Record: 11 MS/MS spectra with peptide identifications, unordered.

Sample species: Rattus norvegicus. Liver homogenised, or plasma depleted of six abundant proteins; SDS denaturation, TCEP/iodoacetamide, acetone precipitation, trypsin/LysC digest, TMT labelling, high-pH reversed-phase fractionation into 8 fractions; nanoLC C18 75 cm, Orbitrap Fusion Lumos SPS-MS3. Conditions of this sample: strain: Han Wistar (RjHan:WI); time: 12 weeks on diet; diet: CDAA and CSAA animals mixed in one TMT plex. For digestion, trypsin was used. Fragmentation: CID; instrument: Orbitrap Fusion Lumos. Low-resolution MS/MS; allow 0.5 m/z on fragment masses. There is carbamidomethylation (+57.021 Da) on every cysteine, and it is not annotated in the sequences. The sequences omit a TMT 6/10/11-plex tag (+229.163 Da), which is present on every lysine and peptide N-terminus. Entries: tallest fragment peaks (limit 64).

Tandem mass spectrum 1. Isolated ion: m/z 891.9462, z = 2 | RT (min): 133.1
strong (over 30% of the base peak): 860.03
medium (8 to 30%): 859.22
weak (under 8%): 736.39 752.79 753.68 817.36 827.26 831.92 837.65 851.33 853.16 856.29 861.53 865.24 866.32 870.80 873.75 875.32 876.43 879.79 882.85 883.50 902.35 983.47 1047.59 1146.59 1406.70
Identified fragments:
| m/z | ion |
|---|---|
| 736.39 | y6 |
| 882.85 | parent-H2O++ |
| 851.33 | y7 |
| 1047.59 | b7 |
Proposed sequence: M[+15.9949]IQNAEDVYEAVR
Conf.: strong
Elemental formula: C73[13C]4H124N19[15N]O26S; Bond coverage: 2 of 12; Precursor neutral mass: 1781.878 Da

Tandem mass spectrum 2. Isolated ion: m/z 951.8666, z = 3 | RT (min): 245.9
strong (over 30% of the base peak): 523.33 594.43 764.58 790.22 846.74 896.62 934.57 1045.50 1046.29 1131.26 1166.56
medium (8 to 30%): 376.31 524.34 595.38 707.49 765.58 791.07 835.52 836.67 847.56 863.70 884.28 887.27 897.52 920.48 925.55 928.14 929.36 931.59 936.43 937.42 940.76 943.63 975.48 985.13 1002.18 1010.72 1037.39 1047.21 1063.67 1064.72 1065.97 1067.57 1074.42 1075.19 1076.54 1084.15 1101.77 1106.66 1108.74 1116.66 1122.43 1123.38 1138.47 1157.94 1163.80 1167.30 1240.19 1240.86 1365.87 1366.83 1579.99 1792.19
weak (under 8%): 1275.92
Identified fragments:
| m/z | ion |
|---|---|
| 790.22 | b12++ |
| 594.43 | y3 |
| 1166.56 | b20++ |
| 523.33 | y2 |
| 846.74 | b13++ |
| 1045.50 | b17++ |
| 764.58 | y5 |
| 595.38 | y3 M+1 |
| 376.31 | y1 |
| 1063.67 | y8 |
| 524.34 | y2 M+1 |
| 1074.42 | b18++ |
| 835.52 | y6 |
| 887.27 | b14-H2O++ |
| 975.48 | b6 |
| 707.49 | y4 |
| 1365.87 | b10 |
| 1275.92 | y10 |
Proposed sequence: DFLLQEYGGLNVLVNNAGIAFK
Conf.: very strong
Elemental formula: C127[13C]8H211N29[15N]2O36; Bond coverage: 11 of 21; Precursor neutral mass: 2852.578 Da

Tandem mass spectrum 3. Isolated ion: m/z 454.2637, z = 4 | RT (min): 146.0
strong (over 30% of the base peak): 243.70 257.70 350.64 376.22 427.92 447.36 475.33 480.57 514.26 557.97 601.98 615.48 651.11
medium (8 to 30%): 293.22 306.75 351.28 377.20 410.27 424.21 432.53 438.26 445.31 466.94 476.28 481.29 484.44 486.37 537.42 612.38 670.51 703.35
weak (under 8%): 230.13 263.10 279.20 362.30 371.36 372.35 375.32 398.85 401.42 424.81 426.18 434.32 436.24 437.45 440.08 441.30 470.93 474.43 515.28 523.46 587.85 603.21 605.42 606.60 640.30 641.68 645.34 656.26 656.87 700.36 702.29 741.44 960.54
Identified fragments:
| m/z | ion |
|---|---|
| 447.36 | b9+++ |
| 615.48 | y8++ |
| 376.22 | y1 |
| 557.97 | y7++ |
| 350.64 | b4++ |
| 475.33 | y2 |
| 601.98 | b8++ |
| 480.57 | b10+++ or b6++ |
| 651.11 | y9++ |
| 257.70 | b2++ |
| 514.26 | b2 |
| 427.92 | y5++ |
| 306.75 | y3++ |
| 484.44 | y6++ |
| 670.51 | b9++ |
| 424.21 | b5++ |
| 537.42 | b7++ |
| 293.22 | b3++ |
| 486.37 | a2 |
| 612.38 | y3 |
| 476.28 | y2 M+1 |
| 515.28 | b2 M+1 |
| 741.44 | y4 |
| 960.54 | b6 |
| 700.36 | b4 |
Proposed sequence: FHADFLLEHVK
Conf.: very strong
Elemental formula: C81[13C]8H134N18[15N]2O20; Bond coverage: 9 of 10; Precursor neutral mass: 1813.026 Da

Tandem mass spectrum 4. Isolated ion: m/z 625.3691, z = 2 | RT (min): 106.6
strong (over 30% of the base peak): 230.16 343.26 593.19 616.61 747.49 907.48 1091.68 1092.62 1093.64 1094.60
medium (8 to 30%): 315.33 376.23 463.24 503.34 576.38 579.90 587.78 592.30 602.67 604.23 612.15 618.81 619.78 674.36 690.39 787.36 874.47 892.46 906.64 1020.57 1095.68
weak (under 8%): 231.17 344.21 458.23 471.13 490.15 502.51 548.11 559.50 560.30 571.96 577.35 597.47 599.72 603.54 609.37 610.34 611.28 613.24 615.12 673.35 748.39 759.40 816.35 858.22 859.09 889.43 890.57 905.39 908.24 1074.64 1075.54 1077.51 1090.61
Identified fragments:
| m/z | ion |
|---|---|
| 907.48 | y6 |
| 616.61 | parent-H2O++ |
| 343.26 | b1 |
| 747.49 | y5 |
| 463.24 | y2 |
| 376.23 | y1 |
| 315.33 | a1 |
| 787.36 | b5 |
| 874.47 | b6 |
| 576.38 | y3 |
| 674.36 | b4 |
| 690.39 | y4 |
| 503.34 | b2 |
| 560.30 | b3 |
| 889.43 | y6-H2O |
| 759.40 | a5 |
| 673.35 | y4-NH3 |
| 748.39 | y5 M+1 |
| 577.35 | y3 M+1 |
Proposed sequence: ICGNLSK
Conf.: very strong
Elemental formula: C48[13C]8H98N12[15N]2O15S; Bond coverage: 6 of 6; Precursor neutral mass: 1248.724 Da

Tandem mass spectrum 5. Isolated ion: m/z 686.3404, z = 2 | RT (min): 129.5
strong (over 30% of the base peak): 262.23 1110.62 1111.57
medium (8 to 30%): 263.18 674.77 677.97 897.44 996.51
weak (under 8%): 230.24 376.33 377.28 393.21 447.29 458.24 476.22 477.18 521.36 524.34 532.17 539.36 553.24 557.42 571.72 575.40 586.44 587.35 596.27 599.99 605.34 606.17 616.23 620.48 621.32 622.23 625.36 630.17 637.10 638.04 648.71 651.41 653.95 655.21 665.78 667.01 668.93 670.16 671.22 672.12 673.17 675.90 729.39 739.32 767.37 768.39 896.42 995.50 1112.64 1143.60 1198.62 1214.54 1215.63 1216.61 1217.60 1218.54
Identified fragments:
| m/z | ion |
|---|---|
| 262.23 | y2 |
| 1110.62 | b7 |
| 896.42 | b5 |
| 605.34 | y5 |
| 767.37 | b4 |
| 587.35 | y5-H2O |
| 620.48 | b3-H2O |
| 458.24 | y4-H2O |
| 524.34 | b2 |
| 476.22 | y4 |
Proposed sequence: FFNEEVDSR
Conf.: very strong
Elemental formula: C58[13C]4H91N14[15N]O20; Bond coverage: 4 of 8; Precursor neutral mass: 1370.666 Da

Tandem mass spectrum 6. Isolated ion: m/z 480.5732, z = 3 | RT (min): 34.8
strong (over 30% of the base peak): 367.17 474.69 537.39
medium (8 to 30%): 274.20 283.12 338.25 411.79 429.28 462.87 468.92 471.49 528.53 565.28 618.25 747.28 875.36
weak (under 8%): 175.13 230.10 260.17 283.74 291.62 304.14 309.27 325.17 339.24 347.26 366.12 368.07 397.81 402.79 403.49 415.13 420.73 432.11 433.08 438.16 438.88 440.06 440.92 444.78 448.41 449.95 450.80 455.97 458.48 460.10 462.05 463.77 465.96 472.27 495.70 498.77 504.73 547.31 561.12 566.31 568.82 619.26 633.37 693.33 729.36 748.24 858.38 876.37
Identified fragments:
| m/z | ion |
|---|---|
| 474.69 | parent-H2O+++ |
| 367.17 | b1 |
| 537.39 | y9++ or a3 |
| 411.79 | b5++ |
| 618.25 | y5 |
| 747.28 | y6 |
| 274.20 | b3-H2O++ |
| 338.25 | b4-H2O++ |
| 429.28 | y7-H2O++ |
| 875.36 | y7 |
| 283.12 | b3++ |
| 565.28 | b3 |
| 347.26 | b4++ |
| 432.11 | y3 |
| 438.16 | y7++ |
| 547.31 | b3-H2O |
| 368.07 | b1 M+1 |
| 633.37 | b9++ |
| 619.26 | y5 M+1 |
| 504.73 | b7++ |
| 748.24 | y6 M+1 |
| 561.12 | y4 |
| 175.13 | y1 |
| 693.33 | b4 |
| 876.37 | y7 M+1 |
| 433.08 | y3 M+1 |
| 566.31 | b3 M+1 |
Proposed sequence: HPTQEGEQER
Conf.: very strong
Elemental formula: C56[13C]4H95N18[15N]O22; Bond coverage: 7 of 9; Precursor neutral mass: 1438.698 Da

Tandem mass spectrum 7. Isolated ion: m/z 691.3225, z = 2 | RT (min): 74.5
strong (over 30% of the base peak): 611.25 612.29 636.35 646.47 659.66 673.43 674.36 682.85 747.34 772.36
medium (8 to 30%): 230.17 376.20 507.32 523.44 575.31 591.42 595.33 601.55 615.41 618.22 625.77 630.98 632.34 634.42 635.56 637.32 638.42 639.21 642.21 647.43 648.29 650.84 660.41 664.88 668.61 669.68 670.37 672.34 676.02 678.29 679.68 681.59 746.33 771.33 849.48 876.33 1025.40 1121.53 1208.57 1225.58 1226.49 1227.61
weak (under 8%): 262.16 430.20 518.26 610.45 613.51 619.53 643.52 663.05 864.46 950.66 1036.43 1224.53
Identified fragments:
| m/z | ion |
|---|---|
| 636.35 | y5 |
| 746.33 | b4 |
| 637.32 | y5 M+1 |
| 376.20 | y6++ |
| 618.22 | y5-H2O |
| 507.32 | y4 |
| 864.46 | y7 |
| 518.26 | b2 |
Proposed sequence: QCIDECTAR
Conf.: strong
Elemental formula: C51[13C]4H93N16[15N]O20S2; Bond coverage: 4 of 8; Precursor neutral mass: 1380.630 Da

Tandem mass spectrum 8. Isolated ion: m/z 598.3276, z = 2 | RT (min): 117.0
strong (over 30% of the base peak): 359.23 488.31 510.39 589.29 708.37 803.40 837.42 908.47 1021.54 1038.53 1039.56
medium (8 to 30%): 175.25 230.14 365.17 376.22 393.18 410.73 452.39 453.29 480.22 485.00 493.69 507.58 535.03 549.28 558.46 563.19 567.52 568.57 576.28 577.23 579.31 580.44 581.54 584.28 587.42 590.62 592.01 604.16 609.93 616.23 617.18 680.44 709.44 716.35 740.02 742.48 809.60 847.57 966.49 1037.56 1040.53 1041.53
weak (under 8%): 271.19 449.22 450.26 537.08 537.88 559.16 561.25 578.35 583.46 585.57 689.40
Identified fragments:
| m/z | ion |
|---|---|
| 837.42 | b5 |
| 908.47 | b6 |
| 589.29 | parent-H2O++ |
| 708.37 | b4 |
| 488.31 | y4 |
| 359.23 | y3 |
| 1021.54 | b7 |
| 803.40 | y7 |
| 393.18 | b1 |
| 579.31 | b3 |
| 617.18 | y5 |
| 716.35 | y6 |
| 480.22 | b2 |
| 365.17 | a1 |
| 709.44 | b4 M+1 |
| 175.25 | y1 |
| 561.25 | b3-H2O |
| 271.19 | y2-NH3 |
Proposed sequence: YSVEEALR
Conf.: very strong
Elemental formula: C50[13C]4H87N12[15N]O17; Bond coverage: 7 of 7; Precursor neutral mass: 1194.641 Da

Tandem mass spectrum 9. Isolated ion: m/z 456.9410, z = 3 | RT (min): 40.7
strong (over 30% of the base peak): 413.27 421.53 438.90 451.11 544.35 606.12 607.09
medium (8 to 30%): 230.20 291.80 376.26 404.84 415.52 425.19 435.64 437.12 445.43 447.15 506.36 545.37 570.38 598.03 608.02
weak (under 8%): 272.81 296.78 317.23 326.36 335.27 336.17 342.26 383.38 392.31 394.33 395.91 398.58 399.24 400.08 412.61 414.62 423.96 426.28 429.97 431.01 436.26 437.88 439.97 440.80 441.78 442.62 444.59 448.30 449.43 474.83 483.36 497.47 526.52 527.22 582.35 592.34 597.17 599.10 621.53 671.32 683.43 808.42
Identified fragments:
| m/z | ion |
|---|---|
| 451.11 | parent-H2O+++ |
| 544.35 | y3 |
| 413.27 | b5++ |
| 376.26 | y1 |
| 447.15 | y2 |
| 545.37 | y3 M+1 |
| 291.80 | b3++ |
| 436.26 | b2-H2O |
| 582.35 | b3 |
| 317.23 | b1 |
| 448.30 | y2 M+1 |
Proposed sequence: SHQSRPAK
Conf.: very strong
Elemental formula: C53[13C]8H103N17[15N]2O16; Bond coverage: 5 of 7; Precursor neutral mass: 1367.801 Da

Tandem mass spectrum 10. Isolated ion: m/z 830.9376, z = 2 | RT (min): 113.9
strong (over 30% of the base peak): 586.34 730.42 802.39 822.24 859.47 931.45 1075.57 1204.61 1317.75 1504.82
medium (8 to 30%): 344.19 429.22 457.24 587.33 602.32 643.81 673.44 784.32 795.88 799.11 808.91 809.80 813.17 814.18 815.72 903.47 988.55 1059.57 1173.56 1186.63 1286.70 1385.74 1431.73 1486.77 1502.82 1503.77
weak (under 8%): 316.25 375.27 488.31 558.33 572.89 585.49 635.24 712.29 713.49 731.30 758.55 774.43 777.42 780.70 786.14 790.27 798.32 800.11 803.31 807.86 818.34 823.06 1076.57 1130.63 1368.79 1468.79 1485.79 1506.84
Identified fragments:
| m/z | ion |
|---|---|
| 822.24 | parent-H2O++ |
| 1075.57 | y9 |
| 1204.61 | y10 |
| 586.34 | b3 |
| 802.39 | b5 |
| 859.47 | y7 |
| 1317.75 | y11 |
| 931.45 | b6 |
| 730.42 | y6 |
| 344.19 | b1 |
| 457.24 | b2 |
| 1286.70 | b9 |
| 1173.56 | b8 |
| 429.22 | a2 |
| 1059.57 | b7 |
| 1385.74 | b10 |
| 587.33 | b3 M+1 |
| 1486.77 | b11 |
| 673.44 | b4 |
| 1186.63 | y10-H2O |
| 988.55 | y8 |
| 602.32 | y5 |
| 784.32 | b5-H2O |
| 903.47 | a6 |
| 774.43 | a5 |
| 1076.57 | y9 M+1 |
| 488.31 | y4 |
| 713.49 | y6-NH3 |
| 558.33 | a3 |
| 1368.79 | b10-NH3 |
| 803.31 | b5 M+1 |
| 316.25 | a1 |
| 731.30 | y6 M+1 |
| 1468.79 | b11-H2O |
| 375.27 | y3 |
Proposed sequence: NIESEEQNLVTR
Conf.: very strong
Elemental formula: C66[13C]4H118N19[15N]O26; Bond coverage: 11 of 11; Precursor neutral mass: 1659.861 Da

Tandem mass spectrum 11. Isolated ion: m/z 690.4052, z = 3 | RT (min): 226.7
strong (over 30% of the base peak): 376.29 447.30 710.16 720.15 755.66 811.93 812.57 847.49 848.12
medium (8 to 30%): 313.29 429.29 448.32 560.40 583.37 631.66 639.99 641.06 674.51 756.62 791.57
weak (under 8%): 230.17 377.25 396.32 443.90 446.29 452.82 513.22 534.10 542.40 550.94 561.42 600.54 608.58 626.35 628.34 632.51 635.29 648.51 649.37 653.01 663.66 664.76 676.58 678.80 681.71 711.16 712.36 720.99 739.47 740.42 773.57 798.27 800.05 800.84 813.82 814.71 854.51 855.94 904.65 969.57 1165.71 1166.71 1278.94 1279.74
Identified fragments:
| m/z | ion |
|---|---|
| 811.93 | b13++ |
| 447.30 | y2 |
| 847.49 | b14++ |
| 755.66 | b12++ |
| 376.29 | y1 |
| 720.15 | b11++ |
| 639.99 | b10++ |
| 560.40 | y3 |
| 429.29 | y2-H2O |
| 583.37 | b9++ |
| 448.32 | y2 M+1 |
| 791.57 | y5 |
| 1165.71 | b9 |
| 377.25 | y1 M+1 |
| 969.57 | b7 |
| 561.42 | y3 M+1 |
| 1166.71 | b9 M+1 |
| 550.94 | y8++ |
| 904.65 | y6 |
| 739.47 | b5 |
| 452.82 | y6++ |
| 773.57 | y5-H2O |
| 854.51 | b6 |
| 626.35 | b4 |
| 513.22 | b3 |
| 740.42 | b5 M+1 |
Proposed sequence: SPVLLDDPVLCAIAK
Conf.: very strong
Elemental formula: C88[13C]8H163N19[15N]2O26S; Bond coverage: 11 of 14; Precursor neutral mass: 2068.194 Da